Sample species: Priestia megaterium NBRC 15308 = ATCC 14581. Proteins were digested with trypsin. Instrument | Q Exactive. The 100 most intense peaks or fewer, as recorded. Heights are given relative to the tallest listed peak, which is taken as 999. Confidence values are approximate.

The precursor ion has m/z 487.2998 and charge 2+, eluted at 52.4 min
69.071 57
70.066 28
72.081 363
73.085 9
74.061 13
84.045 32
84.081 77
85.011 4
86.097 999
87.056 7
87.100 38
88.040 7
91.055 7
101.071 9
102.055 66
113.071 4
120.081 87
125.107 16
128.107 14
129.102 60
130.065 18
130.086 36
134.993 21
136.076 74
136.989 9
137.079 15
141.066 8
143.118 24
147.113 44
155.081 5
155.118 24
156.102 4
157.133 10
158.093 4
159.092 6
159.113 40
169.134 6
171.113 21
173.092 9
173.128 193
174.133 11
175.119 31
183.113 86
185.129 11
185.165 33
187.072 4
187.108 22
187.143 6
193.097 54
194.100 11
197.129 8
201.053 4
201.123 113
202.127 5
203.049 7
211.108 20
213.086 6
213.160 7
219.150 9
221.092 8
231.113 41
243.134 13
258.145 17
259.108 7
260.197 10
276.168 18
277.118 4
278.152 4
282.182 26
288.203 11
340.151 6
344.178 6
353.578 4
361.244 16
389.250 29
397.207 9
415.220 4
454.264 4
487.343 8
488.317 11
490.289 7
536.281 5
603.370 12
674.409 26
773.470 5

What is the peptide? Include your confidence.
ISVALETLK
Estimated probability: 99%
Also possible: none found

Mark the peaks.
86.097: L/I immonium; 72.081: V immonium; 173.128: a2; 201.123: b2; 183.113: b2-H2O; 84.081: K-NH3 immonium; 102.055: E immonium; 129.102: y1-H2O; 147.113: y1; 159.113: int. SV-CO; 87.100: L/I immonium iso1; 130.086: y1-NH3; 84.045: E-H2O immonium; 282.182: b3-H2O; 674.409: y6; 143.118: int. VA-CO; 187.108: int. SV; 171.113: int. VA; 258.145: int. SVA; 361.244: y3; 74.061: T immonium; 243.134: int. LE; 603.370: y5; 185.129: int. AL; 174.133: a2 iso1; 260.197: y2; 157.133: int. AL-CO; 73.085: V immonium iso1; 490.289: y4; 773.470: y7; 202.127: b2 iso1; 415.220: int. ALET

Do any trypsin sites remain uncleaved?
Zero missed sites.